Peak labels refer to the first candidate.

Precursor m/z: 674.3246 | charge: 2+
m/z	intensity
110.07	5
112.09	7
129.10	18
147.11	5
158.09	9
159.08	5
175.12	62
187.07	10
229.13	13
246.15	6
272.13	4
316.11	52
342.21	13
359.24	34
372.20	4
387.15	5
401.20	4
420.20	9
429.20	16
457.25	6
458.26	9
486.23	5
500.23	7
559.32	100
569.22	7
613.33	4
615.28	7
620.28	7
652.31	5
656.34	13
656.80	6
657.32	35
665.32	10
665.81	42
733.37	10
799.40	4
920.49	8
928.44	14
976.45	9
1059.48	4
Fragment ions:
175.12,y1
420.20,y3
620.28,y5
733.37,y6
976.45,y8
372.20,b3
615.28,b5
799.40,b7
928.44,b8
1059.48,b9
158.09,y1-NH3
272.13,y2-NH3
665.32,precursor-H2O²⁺
665.81,precursor-NH3²⁺
112.09,R-NH3 immonium
Sequences that fit:
#1 NTRNEIAEMNR (confidence 99%)
Mods: none
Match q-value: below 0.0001
Protein match: Keratin, type II cytoskeletal 7 (Krt7, Q9DCV7)
Position in protein: 297-307
Organism: Mus musculus
Stretches of unproven order: N1-R3, N4-E5

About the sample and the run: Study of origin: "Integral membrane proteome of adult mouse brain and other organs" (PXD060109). This one is from Mus musculus. Sample conditions: genotype: wild type; material: bladder; extract: integral membrane fraction (carbonate-extracted); time: adult. enzyme=trypsin.